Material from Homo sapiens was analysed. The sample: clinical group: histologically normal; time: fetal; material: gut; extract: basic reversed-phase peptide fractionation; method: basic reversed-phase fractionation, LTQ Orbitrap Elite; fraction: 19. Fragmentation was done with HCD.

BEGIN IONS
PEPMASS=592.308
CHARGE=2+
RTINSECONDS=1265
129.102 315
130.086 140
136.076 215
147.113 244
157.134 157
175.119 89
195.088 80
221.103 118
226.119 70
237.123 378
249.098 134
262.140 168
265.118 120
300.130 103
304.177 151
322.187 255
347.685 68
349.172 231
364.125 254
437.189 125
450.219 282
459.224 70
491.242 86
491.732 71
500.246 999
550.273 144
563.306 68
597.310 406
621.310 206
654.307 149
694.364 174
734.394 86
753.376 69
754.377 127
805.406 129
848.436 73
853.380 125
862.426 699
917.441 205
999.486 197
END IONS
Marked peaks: 129.102 y1-H2O, 130.086 y1-NH3, 147.113 y1, 157.134 a2, 195.088 internal HG, 262.140 y2, 300.130 internal GNQ, 304.177 b3-H2O, 322.187 b3, 349.172 y3, 437.189 internal HGNQ, 450.219 y4, 491.242 y9-H2O^2+, 491.732 y9-NH3^2+, 500.246 y9^2+, 563.306 y5, 621.310 b6, 734.394 b7, 805.406 y7, 862.426 y8, 999.486 y9
Top candidate: ALHGNQITSDK (confidence 99%)
Chemical formula: C49H82N16O18 | Calculated monoisotopic mass: 1182.5993 Da | Matched intensity: 62%